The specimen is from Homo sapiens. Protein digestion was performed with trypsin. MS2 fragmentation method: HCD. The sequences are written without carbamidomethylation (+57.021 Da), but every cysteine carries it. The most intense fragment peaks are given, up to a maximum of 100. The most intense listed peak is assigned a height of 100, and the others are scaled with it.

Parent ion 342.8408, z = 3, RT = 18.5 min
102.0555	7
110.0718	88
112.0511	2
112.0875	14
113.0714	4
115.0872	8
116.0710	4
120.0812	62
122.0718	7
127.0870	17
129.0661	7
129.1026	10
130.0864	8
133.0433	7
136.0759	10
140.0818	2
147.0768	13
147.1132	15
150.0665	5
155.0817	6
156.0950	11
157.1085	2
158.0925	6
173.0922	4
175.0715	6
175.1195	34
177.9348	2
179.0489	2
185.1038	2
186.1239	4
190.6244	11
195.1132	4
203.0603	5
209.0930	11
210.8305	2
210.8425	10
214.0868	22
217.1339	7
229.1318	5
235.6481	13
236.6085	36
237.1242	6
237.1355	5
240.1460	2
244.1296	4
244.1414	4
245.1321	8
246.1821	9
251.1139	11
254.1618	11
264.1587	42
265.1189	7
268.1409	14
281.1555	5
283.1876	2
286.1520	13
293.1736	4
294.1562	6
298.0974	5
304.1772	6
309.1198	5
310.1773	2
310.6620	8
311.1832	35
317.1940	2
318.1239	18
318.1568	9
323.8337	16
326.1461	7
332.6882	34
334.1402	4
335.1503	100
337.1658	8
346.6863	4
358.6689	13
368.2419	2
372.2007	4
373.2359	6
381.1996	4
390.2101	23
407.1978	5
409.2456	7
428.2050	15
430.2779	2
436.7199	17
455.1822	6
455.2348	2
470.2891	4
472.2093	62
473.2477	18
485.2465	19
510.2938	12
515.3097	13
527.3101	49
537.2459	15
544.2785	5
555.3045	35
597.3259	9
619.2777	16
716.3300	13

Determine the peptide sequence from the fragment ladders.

The precursor at m/z 342.8408 with charge 3+ has a neutral mass of 1025.501 Da.

y ladder, starting at 19.018 for water plus a proton, read from the C-terminus:
y1 175.1195: +156.1017 = R
y2 335.1503: +160.0308 = C(+57.02)
y3 472.2093: +137.0590 = H
y4 619.2777: +147.0684 = F
y5 716.3300: +97.0523 = P
Intact peptide (MH+) less the final y ion: 310.18 = residues left unassigned

Series: b; read from: N-terminus; start: a proton (1.007):
b2 155.0817: +154.0744 = maybe G + P; order not shown
b3 311.1832: +156.1015 = R
b5 555.3045: +244.1213 = maybe F + P, or L/I + M; order not shown
What remains between the final b ion and the whole peptide (MH+, less water)? 453.19 = residues left unassigned

Combined: <gap 154.0744>RPFHCR. These steps give only the mass of each gap.

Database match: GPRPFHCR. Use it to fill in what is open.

154.0744 Da is GP, whose residues add up to 154.074.
Calculated mass 1025.498 Da; observed 1025.501 Da.

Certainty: 0.99
Labelled peaks: 110.0718 imm. H; 112.0875 imm. R-17; 120.0812 imm. F; 127.0870 a2; 133.0433 imm. C(cam); 155.0817 b2; 156.0950 b3^2; 157.1085 y1-18; 158.0925 y1-17; 175.1195 y1; 236.6085 y3^2; 254.1618 int. PR; 283.1876 a3; 293.1736 b3-18; 294.1562 b3-17; 298.0974 int. HC; 311.1832 b3; 318.1239 y2-17; 323.8337 y7^3; 335.1503 y2; 337.1658 precursor-17^3; 346.6863 b6^2; 358.6689 y5^2; 428.2050 y6-17^2; 436.7199 y6^2; 455.1822 y3-17; 472.2093 y3; 485.2465 y7^2; 527.3101 a5; 555.3045 b5; 619.2777 y4; 716.3300 y5